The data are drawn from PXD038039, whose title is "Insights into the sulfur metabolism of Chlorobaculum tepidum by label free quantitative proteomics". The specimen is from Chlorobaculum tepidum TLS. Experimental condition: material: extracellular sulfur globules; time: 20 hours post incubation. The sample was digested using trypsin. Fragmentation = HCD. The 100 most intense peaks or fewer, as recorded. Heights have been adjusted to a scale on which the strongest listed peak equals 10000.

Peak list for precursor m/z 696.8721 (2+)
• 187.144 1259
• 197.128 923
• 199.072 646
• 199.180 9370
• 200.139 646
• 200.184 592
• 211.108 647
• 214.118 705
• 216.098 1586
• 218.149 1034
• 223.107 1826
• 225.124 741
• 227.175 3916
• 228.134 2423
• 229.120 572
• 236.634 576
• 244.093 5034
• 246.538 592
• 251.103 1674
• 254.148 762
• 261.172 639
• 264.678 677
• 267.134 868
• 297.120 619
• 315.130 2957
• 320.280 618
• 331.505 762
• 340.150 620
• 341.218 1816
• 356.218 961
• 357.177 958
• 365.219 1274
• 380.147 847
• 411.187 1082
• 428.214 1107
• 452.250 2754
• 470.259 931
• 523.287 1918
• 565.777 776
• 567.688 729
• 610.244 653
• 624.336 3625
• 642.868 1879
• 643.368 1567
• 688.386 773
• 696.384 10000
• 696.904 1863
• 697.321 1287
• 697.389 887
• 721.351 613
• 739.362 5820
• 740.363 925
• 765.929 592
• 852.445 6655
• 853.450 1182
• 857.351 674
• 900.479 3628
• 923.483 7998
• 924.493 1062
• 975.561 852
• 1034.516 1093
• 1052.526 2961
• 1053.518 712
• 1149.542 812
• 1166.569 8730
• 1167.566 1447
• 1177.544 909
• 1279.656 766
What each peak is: 199.18 a2+, 200.14 y2-H2O+, 200.18 a2+ isotope, 216.10 internal-NE-CO, 218.15 y2+, 227.18 b2+, 228.13 internal-LN, 229.12 internal-LD, 244.09 internal-NE, 297.12 internal-NEA-H2O, 315.13 internal-NEA, 341.22 b3+, 357.18 internal-LNE, 365.22 y3+, 428.21 internal-LNEA, 452.25 y4+, 470.26 b4+, 523.29 y5+, 624.34 y6+, 721.35 y7-H2O+, 739.36 y7+, 740.36 y7+ isotope, 852.45 y8+, 853.45 y8+ isotope, 923.48 y9+, 924.49 y9+ isotope, 1034.52 y10-H2O+, 1052.53 y10+, 1149.54 y11-NH3+, 1166.57 y11+, 1167.57 y11+ isotope, 1279.66 y12+
Candidates: {"LLNEALDTASFAK": "confident"}
PTMs: none
Elemental formula: C62H101N15O21
Calculated mass: 1391.7296 Da
Mass error: +0.0 ppm
Intensity explained: 65%
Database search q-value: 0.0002
Taxon: Chlorobaculum tepidum
Observed mass: 1391.730 Da